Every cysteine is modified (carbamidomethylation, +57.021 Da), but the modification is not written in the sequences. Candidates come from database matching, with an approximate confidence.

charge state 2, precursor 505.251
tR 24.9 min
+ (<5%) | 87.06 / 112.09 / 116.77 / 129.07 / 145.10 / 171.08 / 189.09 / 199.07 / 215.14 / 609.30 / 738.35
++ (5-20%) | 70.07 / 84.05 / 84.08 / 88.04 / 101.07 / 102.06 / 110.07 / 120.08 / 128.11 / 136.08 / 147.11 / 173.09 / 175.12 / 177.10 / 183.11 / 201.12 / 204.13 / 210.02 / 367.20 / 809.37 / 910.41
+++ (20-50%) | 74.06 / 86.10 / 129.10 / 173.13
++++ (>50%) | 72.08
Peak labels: y1 147.11, y2 204.13, y3 367.20, y5 609.30, y6 738.35, y7 809.37, b2 201.12, y1-H2O 129.10, b2-H2O 183.11, a2 173.13, TA-CO internal 145.10, TA internal 173.09, imm V 72.08, imm T 74.06, imm E-H2O 84.05, imm K-NH3 84.08, imm N 87.06, imm Q 101.07, imm E 102.06, imm Y 136.08
Match: VTAENQYGK
Estimated probability: 0.99
Not ruled out: none
Modified residues: none; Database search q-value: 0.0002; Protein match: Titin isoform X1 (ttn.2, A0AC58GHF7); Position in protein: 27217-27225; Species: Danio rerio; Order not fixed by the main ion series: V1-T2, N5-Q6

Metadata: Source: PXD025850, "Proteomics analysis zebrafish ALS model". Source species: Danio rerio. Sample details: material: whole larvae; time: 6 days post fertilization. The protein sample was treated with trypsin for digestion. Mass spectrometer used: Q Exactive.